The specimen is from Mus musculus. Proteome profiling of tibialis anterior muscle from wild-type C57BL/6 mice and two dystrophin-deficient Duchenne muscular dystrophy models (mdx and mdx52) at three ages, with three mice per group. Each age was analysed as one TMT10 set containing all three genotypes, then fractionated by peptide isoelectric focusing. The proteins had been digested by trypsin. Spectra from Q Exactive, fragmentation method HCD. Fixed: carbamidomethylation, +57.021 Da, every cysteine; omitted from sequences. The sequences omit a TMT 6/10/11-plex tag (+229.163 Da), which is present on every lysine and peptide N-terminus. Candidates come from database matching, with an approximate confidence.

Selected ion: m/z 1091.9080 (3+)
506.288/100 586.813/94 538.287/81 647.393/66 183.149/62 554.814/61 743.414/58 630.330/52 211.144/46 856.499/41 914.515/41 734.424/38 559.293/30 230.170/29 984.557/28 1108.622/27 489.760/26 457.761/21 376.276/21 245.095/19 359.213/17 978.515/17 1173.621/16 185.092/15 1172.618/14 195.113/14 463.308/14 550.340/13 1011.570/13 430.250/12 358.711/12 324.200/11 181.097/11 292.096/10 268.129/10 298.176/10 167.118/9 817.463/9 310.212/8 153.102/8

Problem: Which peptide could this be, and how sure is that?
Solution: EAEALLQSM[Oxidation]GLTTDSPIVPPPM[Oxidation]SPSSK (0.99)

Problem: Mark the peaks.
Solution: 167.12 (internal PP-CO); 183.15 (internal PI-CO); 185.09 (internal SP); 195.11 (internal PP); 211.14 (internal PI); 230.17 (cleaved tag); 245.10 (internal PM[Oxidation]); 292.10 (internal SM[Oxidation]G); 298.18 (internal SPI); 310.21 (internal PIV); 324.20 (y4²⁺); 358.71 (y5-H2O²⁺); 359.21 (b1); 376.28 (y1); 430.25 (b2); 457.76 (y7-CH4SO²⁺); 463.31 (y2); 489.76 (y7²⁺); 506.29 (y8-CH4SO²⁺); 538.29 (y8²⁺); 550.34 (y3); 554.81 (y9-CH4SO²⁺); 559.29 (b3); 586.81 (y9²⁺); 630.33 (b4); 647.39 (y4); 734.42 (y5); 743.41 (b5); 817.46 (y6-CH4SO); 856.50 (b6); 914.52 (y7-CH4SO); 978.52 (y7); 984.56 (b7); 1011.57 (y8-CH4SO); 1108.62 (y9-CH4SO); 1172.62 (y9); 1173.62 (y9 13C)

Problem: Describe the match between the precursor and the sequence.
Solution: The error is +2.9 ppm relative to the theoretical m/z of 1091.9048.

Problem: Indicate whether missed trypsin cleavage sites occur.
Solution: No, none.